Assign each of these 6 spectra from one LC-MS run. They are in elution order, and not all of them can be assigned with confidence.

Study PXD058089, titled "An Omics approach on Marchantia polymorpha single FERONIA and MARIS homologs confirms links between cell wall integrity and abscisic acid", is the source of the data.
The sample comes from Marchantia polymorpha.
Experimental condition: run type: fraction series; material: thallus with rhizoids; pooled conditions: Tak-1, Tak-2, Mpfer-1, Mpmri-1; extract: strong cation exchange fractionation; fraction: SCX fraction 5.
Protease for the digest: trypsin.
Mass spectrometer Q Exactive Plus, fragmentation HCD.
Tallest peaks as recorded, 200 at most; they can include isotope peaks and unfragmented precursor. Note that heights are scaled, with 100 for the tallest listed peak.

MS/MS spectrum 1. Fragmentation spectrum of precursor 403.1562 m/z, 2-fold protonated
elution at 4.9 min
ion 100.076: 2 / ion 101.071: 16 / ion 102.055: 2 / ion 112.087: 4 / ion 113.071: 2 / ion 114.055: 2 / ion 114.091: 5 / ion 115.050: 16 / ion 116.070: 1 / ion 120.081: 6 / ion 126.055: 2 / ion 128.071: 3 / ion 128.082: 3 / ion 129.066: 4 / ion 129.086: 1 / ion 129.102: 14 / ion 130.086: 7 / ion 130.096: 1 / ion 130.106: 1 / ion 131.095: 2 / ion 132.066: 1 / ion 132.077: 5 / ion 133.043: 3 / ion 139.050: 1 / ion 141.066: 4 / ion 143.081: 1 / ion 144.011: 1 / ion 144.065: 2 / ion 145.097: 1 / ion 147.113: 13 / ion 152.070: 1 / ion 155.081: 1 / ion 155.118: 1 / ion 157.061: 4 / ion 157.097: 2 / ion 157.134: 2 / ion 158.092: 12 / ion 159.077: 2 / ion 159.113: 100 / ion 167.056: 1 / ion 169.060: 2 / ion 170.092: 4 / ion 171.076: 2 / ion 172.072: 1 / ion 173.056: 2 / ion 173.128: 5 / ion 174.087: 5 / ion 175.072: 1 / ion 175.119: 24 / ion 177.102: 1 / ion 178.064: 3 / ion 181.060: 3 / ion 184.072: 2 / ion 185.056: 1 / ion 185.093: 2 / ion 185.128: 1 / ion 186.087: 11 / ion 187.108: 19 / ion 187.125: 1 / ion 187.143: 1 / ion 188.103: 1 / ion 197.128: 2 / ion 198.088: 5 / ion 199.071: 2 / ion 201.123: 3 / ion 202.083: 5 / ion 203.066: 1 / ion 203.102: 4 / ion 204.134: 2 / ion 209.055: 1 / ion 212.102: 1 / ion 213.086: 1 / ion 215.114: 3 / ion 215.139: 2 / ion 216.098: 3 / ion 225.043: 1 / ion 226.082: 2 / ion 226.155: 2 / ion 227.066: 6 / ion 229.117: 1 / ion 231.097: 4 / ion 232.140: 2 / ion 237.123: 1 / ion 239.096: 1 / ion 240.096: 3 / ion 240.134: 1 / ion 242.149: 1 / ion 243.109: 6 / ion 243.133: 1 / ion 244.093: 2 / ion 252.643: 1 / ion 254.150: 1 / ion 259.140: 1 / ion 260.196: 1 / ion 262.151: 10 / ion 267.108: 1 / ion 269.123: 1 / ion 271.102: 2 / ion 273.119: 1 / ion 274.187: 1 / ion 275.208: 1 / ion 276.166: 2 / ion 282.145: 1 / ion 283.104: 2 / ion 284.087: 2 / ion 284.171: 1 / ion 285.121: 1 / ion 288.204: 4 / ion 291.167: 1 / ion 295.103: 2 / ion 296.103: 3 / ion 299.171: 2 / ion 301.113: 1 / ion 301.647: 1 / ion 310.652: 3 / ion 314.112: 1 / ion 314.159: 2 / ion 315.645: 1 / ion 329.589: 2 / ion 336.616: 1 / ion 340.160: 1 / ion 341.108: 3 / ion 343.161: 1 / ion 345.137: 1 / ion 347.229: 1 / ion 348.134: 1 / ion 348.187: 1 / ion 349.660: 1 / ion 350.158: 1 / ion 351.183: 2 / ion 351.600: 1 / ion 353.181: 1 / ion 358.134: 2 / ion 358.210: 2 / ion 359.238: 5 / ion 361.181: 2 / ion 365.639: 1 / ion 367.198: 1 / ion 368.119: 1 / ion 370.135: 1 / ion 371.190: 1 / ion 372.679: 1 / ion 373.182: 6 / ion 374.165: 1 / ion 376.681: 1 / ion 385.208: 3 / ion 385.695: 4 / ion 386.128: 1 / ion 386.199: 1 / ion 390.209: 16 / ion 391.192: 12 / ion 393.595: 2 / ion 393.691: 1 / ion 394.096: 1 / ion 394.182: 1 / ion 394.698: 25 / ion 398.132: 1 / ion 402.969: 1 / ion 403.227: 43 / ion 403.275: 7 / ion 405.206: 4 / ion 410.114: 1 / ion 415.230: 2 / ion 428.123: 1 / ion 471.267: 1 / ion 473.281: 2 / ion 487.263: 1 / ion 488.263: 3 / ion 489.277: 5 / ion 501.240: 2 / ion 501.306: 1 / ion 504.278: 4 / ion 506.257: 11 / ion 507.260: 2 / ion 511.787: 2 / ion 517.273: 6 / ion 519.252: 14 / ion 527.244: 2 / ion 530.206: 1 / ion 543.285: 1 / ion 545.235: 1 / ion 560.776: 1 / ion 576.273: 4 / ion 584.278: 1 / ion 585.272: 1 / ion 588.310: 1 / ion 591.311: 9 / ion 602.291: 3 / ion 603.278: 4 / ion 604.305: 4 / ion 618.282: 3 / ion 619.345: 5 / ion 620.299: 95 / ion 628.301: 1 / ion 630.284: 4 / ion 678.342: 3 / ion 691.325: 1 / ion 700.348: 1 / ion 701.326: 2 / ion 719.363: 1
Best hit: no peptide assigned

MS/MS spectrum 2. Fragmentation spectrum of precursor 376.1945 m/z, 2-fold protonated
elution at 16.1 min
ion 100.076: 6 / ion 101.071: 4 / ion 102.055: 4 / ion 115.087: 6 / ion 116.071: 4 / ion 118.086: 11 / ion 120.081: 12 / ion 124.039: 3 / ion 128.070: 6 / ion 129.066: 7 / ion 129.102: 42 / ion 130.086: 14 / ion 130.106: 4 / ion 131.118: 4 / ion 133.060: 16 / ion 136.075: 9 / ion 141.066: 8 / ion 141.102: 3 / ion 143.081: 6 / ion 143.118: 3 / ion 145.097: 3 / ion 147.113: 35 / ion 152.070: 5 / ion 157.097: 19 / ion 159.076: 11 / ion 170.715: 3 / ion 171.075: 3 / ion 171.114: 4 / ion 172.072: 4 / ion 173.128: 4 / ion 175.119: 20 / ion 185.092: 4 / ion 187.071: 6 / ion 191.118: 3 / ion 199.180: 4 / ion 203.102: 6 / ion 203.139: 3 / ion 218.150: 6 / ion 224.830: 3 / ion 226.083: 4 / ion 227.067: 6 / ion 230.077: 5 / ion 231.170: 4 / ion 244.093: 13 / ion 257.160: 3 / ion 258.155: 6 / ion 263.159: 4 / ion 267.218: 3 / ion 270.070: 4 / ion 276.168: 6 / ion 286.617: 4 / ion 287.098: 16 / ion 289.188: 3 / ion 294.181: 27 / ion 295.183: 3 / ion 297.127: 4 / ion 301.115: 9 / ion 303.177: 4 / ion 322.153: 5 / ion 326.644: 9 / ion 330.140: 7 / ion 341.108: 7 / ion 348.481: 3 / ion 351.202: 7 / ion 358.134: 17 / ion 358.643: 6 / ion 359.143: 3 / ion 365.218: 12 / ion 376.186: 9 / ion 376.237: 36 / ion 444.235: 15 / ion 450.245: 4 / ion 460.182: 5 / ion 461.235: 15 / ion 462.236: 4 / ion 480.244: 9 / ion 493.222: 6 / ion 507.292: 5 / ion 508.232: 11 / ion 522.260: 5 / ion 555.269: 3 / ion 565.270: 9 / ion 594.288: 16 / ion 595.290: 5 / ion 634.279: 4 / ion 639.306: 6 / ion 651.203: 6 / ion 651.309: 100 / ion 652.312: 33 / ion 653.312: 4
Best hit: none found

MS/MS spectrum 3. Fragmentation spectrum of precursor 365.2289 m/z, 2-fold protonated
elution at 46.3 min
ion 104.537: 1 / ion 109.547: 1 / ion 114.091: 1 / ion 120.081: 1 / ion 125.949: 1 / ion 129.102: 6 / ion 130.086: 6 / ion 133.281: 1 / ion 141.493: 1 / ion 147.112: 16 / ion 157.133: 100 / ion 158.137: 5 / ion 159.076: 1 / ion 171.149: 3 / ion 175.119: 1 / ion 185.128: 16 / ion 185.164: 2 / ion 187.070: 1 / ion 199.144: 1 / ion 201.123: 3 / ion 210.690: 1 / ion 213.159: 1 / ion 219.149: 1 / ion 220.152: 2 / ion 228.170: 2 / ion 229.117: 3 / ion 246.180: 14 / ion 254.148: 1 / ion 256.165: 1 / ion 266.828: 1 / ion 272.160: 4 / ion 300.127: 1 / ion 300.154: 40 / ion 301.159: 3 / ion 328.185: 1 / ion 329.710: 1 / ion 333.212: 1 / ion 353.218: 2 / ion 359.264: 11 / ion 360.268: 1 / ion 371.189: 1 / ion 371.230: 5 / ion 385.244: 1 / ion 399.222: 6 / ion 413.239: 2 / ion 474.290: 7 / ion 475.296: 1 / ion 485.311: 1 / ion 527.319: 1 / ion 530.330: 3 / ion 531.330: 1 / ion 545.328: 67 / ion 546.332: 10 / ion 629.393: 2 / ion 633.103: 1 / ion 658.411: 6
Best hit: ALEGLVK - 0.80
Identified fragments:
m/z 157.133: a2
m/z 545.328: y5
m/z 300.154: int. LEG
m/z 185.128: b2
m/z 147.112: y1
m/z 246.180: y2
m/z 359.264: y3
m/z 546.332: y5 M+1
m/z 129.102: y1-H2O
m/z 130.086: y1-NH3
m/z 658.411: y6
m/z 399.222: int. EGLV
m/z 158.137: a2 M+1
m/z 301.159: int. LEG M+1
m/z 185.164: int. LV-CO
m/z 228.170: y2-H2O
m/z 413.239: int. LEGL
m/z 187.070: int. EG
m/z 360.268: y3 M+1
m/z 527.319: y5-H2O
m/z 371.189: b4
m/z 213.159: int. LV
m/z 159.076: int. EG-CO
m/z 329.710: y6++

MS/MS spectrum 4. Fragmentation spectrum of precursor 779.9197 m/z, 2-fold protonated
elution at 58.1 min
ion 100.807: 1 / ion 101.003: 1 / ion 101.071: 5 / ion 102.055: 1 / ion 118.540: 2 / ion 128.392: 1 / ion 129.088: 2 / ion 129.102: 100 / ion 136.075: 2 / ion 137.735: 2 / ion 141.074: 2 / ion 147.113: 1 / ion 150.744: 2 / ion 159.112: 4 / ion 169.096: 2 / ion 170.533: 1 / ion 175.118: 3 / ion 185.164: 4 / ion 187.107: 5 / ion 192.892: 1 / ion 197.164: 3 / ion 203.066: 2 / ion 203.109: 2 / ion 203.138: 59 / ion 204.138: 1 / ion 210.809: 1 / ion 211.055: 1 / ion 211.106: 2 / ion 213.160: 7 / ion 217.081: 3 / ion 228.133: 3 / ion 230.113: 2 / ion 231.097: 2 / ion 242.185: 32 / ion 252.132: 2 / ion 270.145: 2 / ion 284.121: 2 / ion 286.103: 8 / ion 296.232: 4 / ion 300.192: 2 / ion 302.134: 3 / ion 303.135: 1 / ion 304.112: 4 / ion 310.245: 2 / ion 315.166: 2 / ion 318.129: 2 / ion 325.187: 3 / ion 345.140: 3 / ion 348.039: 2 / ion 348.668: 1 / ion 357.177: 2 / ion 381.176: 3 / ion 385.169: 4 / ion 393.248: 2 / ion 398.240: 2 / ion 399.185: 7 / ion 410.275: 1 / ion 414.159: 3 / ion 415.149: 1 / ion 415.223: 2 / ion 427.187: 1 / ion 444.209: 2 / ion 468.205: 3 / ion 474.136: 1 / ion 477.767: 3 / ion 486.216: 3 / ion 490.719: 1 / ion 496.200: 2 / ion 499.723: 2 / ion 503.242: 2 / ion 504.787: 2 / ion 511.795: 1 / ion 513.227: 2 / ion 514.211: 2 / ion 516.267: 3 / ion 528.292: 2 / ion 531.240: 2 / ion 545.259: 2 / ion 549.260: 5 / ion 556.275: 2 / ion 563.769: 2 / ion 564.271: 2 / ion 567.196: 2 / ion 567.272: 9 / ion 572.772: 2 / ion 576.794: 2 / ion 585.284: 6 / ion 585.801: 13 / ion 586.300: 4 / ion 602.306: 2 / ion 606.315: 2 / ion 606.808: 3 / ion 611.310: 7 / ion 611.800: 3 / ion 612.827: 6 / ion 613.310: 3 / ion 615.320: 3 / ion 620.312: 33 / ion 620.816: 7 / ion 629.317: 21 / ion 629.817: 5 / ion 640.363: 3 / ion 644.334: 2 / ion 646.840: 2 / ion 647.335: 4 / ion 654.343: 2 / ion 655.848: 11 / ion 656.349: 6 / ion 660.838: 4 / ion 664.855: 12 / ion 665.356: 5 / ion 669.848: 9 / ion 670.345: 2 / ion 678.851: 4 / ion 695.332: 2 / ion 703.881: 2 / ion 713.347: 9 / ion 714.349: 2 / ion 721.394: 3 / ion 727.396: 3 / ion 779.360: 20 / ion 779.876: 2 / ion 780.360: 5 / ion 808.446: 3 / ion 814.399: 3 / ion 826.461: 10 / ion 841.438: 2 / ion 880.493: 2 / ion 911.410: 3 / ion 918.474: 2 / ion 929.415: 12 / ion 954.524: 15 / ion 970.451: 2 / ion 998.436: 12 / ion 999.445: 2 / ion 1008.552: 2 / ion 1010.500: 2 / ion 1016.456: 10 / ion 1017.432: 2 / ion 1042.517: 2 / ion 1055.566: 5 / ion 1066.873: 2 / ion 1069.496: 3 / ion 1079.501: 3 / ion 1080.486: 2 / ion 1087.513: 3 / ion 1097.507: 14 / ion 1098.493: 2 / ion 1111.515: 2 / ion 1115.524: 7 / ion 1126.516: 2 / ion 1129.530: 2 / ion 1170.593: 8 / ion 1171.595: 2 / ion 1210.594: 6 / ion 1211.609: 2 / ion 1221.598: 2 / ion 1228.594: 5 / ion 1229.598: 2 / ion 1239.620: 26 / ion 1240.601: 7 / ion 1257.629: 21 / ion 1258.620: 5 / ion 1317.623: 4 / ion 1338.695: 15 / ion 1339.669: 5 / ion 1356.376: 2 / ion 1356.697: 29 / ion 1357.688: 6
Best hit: LKPATESVQTDSVLA - 0.95
Identified fragments:
m/z 203.138: y2
m/z 620.312: b12-H2O++
m/z 242.185: b2
m/z 1356.697: b13
m/z 1239.620: b12-H2O
m/z 629.317: b12++
m/z 1257.629: b12
m/z 1338.695: b13-H2O
m/z 954.524: b9
m/z 585.801: b11++
m/z 826.461: b8
m/z 669.848: b13-H2O++
m/z 1170.593: b11
m/z 286.103: int. TDS-H2O
m/z 620.816: b12-H2O++ M+1
m/z 399.185: int. PATE
m/z 1240.601: b12-NH3
m/z 213.160: int. VL
m/z 585.284: int. PATESV
m/z 101.071: immonium Q
m/z 187.107: int. SV
m/z 629.817: b12++ M+1
m/z 1339.669: b13-NH3
m/z 1055.566: b10
m/z 185.164: int. VL-CO
m/z 586.300: b11++ M+1
m/z 159.112: int. SV-CO
m/z 304.112: int. TDS
m/z 678.851: b13++
m/z 640.363: b6
m/z 345.140: int. QTD
m/z 477.767: b9++
m/z 486.216: int. PATES
m/z 808.446: b8-H2O
m/z 727.396: b7
m/z 217.081: int. ES
m/z 228.133: int. VQ
m/z 302.134: int. ATE
m/z 576.794: b11-H2O++
m/z 169.096: int. PA
m/z 230.113: int. QT
m/z 315.166: int. SVQ
m/z 203.066: int. DS
m/z 252.132: int. PAT-H2O
m/z 284.121: int. ATE-H2O
m/z 231.097: int. TE
m/z 1171.595: b11 M+1
m/z 393.248: b4-NH3
m/z 444.209: int. ESVQ
m/z 270.145: int. PAT
m/z 670.345: b13-H2O++ M+1
m/z 398.240: int. KPAT
m/z 300.192: int. SVL
m/z 528.292: b10++
m/z 318.129: int. TES
m/z 102.055: immonium E
m/z 410.275: b4

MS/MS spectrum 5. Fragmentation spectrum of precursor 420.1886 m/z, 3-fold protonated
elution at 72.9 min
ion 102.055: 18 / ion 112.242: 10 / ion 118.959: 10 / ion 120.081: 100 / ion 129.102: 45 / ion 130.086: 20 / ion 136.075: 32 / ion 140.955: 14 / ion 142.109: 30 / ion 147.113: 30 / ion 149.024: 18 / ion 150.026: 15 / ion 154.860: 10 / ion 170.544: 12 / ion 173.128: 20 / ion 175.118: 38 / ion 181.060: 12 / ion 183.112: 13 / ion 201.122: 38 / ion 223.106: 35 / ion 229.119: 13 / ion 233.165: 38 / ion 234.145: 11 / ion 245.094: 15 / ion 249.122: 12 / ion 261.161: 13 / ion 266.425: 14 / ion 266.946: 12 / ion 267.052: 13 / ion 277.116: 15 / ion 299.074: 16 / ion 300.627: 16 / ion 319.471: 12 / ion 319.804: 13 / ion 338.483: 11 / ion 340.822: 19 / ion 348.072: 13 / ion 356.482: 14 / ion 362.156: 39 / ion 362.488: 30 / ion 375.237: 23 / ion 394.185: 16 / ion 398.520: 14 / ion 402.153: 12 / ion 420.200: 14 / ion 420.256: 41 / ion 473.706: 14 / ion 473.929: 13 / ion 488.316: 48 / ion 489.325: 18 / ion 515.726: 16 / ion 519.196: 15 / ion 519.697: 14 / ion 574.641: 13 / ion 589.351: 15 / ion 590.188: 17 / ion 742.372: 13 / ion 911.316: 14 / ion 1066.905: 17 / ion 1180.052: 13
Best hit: no peptide assigned

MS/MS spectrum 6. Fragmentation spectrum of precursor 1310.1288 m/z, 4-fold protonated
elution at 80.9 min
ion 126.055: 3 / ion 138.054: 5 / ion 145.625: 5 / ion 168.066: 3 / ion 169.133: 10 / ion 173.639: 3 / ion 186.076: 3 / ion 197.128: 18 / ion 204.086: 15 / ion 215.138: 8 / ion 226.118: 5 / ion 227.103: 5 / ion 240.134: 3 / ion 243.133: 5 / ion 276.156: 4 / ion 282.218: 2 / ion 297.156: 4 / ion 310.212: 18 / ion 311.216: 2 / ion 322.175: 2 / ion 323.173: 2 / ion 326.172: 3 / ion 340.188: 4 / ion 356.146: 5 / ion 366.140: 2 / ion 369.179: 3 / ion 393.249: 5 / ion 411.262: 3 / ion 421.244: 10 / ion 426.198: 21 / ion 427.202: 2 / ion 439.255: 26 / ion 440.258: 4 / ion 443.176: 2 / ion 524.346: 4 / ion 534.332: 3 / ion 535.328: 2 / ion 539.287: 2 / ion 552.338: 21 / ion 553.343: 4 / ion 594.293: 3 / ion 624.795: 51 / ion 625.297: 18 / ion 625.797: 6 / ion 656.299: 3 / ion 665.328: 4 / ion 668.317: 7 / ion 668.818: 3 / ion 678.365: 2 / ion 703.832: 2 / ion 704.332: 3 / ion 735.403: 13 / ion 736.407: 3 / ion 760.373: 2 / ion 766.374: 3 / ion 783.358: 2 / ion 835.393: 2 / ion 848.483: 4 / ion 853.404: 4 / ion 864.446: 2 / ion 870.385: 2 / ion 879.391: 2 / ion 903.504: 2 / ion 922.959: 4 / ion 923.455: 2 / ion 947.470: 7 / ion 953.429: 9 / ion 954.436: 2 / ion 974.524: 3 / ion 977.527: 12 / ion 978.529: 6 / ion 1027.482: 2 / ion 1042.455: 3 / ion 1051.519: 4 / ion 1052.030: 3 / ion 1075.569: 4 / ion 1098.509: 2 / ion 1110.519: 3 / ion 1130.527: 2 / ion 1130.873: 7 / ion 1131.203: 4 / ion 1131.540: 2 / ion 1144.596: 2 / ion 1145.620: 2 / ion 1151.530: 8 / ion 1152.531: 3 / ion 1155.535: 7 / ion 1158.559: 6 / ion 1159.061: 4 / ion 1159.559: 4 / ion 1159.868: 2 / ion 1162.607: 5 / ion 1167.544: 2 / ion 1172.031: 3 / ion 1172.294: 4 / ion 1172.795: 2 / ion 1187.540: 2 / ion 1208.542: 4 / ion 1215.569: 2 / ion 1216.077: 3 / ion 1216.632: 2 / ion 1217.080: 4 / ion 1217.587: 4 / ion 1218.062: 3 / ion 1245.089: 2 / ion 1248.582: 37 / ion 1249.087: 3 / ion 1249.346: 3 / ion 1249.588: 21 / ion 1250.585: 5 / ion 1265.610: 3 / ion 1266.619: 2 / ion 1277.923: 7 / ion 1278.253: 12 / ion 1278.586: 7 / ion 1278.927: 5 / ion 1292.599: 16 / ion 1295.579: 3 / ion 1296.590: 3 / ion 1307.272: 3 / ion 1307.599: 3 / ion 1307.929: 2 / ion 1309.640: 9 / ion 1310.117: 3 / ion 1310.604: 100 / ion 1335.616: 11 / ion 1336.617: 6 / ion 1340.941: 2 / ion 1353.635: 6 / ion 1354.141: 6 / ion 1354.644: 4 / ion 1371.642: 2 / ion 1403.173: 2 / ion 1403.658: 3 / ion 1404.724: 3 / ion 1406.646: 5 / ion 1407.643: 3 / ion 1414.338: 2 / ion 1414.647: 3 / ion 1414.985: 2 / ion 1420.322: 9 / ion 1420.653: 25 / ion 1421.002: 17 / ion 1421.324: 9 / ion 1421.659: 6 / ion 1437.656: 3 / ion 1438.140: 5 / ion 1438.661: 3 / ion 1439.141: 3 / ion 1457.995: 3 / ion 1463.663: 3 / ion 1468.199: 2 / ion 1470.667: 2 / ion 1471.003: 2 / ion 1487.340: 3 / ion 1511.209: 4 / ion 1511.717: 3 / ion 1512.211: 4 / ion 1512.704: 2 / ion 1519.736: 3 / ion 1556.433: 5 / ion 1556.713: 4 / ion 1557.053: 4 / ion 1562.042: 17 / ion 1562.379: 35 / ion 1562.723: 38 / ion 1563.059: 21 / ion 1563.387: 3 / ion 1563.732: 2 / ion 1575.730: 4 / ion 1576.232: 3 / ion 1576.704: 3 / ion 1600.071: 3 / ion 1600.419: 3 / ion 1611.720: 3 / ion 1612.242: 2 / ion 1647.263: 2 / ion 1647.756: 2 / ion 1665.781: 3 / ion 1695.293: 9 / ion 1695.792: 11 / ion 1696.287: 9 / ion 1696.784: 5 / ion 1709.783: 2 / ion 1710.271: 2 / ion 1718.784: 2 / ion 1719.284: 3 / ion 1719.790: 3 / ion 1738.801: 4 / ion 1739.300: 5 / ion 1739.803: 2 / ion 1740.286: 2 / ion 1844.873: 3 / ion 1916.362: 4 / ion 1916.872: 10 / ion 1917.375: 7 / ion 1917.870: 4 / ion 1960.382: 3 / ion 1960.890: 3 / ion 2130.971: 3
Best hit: unknown